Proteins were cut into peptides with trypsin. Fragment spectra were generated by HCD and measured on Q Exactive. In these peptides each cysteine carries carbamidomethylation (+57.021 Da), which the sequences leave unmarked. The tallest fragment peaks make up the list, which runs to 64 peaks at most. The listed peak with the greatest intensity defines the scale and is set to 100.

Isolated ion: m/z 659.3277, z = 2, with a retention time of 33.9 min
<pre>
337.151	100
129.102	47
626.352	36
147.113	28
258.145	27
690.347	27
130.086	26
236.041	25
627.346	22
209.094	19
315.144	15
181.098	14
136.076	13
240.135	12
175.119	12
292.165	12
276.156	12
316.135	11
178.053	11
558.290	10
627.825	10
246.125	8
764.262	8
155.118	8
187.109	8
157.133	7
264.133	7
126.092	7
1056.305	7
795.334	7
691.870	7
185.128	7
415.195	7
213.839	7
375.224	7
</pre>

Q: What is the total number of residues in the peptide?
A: Its length is 11 residues.

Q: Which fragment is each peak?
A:
  337.151 b3
  129.102 y1-H2O
  626.352 y6-CH4SO
  147.113 y1
  258.145 y2-H2O
  690.347 y6
  130.086 y1-NH3
  209.094 b2
  181.098 a2
  136.076 imm. Y
  292.165 int. YK
  276.156 y2
  316.135 int. PM[Oxidation]A
  375.224 y3

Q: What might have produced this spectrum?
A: [Gln->pyro-Glu]-QPQYKPM[Oxidation]AVEK (prob. 0.99)